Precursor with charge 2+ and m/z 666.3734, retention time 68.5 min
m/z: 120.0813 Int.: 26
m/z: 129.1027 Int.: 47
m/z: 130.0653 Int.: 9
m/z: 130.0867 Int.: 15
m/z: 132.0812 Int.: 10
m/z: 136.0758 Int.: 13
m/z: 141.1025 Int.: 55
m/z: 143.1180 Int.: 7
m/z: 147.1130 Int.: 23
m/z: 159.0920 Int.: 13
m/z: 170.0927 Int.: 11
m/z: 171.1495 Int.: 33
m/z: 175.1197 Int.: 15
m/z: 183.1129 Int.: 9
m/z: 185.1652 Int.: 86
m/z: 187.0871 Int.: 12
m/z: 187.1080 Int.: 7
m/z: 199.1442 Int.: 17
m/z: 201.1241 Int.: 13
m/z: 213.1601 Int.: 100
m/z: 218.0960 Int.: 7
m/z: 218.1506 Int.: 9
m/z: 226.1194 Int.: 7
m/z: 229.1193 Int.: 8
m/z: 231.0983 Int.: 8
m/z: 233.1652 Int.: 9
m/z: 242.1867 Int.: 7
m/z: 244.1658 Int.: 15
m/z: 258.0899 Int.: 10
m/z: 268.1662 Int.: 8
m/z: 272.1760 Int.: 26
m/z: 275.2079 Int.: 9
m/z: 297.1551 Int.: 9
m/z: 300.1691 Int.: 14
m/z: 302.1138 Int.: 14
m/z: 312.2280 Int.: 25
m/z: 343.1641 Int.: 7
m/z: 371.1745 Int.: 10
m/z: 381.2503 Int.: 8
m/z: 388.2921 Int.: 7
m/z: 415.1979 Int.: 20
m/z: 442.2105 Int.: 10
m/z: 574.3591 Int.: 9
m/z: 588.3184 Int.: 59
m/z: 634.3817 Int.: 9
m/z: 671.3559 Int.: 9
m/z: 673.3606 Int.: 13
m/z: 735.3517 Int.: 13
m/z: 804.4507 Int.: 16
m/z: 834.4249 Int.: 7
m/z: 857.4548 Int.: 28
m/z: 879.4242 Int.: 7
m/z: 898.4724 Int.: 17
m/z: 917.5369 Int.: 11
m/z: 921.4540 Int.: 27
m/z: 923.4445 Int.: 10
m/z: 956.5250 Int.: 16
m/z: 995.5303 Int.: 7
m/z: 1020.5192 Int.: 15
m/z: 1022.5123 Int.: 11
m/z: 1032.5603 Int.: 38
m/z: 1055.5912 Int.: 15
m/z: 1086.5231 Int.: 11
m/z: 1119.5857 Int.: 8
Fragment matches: y1 +K at 147.1130 | y2 +A at 218.1506 | y5 +PC[Carbamidomethyl]L at 588.3184 | y6 +M[Oxidation] at 735.3517 | y7 +V at 834.4249 | y8 +S at 921.4540 | y9 +V at 1020.5192 | y10 +V at 1119.5857 | b2 +LV at 213.1601 | b3 +V at 312.2280 | y1-H2O at 129.1027 | y1-NH3 at 130.0867 | y2-NH3 at 201.1241 | y6-CH4SO at 671.3559 | y8-CH4SO at 857.4548 | y9-CH4SO at 956.5250 | y10-CH4SO at 1055.5912 | a2 at 185.1652 | PC[Carbamidomethyl]L internal at 371.1745 | PC[Carbamidomethyl]LA internal at 442.2105
Best hit: LVVVSVM[Oxidation]PC[Carbamidomethyl]LAK
P(correct): 0.99
Other contenders: none found
Mass error: -2.3 ppm
Matched intensity: 47%
Neutral mass: 1330.732 Da

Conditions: A chain-elongating enrichment culture dominated by Clostridium kluyveri was grown in batch bioreactors with ethanol as the only substrate (or with added acetate or butyrate) to test whether the catabolic stoichiometry shifts, for example to direct ethanol-to-hexanoate conversion. Whole-cell shotgun proteomics compared biomass from the inoculum with samples taken at the start of later metabolic phases of the ethanol-only batch, each injected in technical replicate. Conditions of this sample: organism: Clostridium kluyveri-dominated enrichment culture; material: cell pellet; medium: mineral medium. Digestion: trypsin. Spectra from Q Exactive, fragmentation method HCD.